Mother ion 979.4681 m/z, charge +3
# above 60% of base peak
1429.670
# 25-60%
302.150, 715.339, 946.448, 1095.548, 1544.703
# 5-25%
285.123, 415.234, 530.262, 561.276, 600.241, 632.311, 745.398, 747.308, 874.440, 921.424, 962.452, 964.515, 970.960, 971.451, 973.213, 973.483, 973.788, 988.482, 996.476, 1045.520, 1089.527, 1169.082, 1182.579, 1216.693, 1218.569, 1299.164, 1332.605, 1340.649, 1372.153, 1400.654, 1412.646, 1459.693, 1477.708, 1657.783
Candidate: HGEEFFPTSNSLLHGTHVPSTEEIDR [fairly confident]
Modifications: none
Mass error: +3.0 ppm
Matched intensity: 27%
Backbone bonds with an ion: 7 of 25
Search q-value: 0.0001
Protein match: Pre-mRNA-splicing factor SYF2 (SYF2, O95926)
Organism: Homo sapiens
Stretches of unproven order: H1-F5, P7-L13, G15-T16, P19-R26
Peak annotations: b5 600.241; b6 747.308; y8 946.448; parent-NH3+++ 973.788; y9 1045.520; y20++ 1095.548; y21++ 1169.082; y10 1182.579; y12 1340.649; b13 1459.693; y13 1477.708

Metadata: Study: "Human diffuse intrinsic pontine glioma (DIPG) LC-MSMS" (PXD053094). Sample origin: Homo sapiens. The sample: material: anti-Flag immunoprecipitate from whole-cell lysate; extract: Flag affinity pull-down, SDS-PAGE gel bands. Digestion: trypsin. The fragmentation method was HCD, and the measurements were made on Q Exactive HF.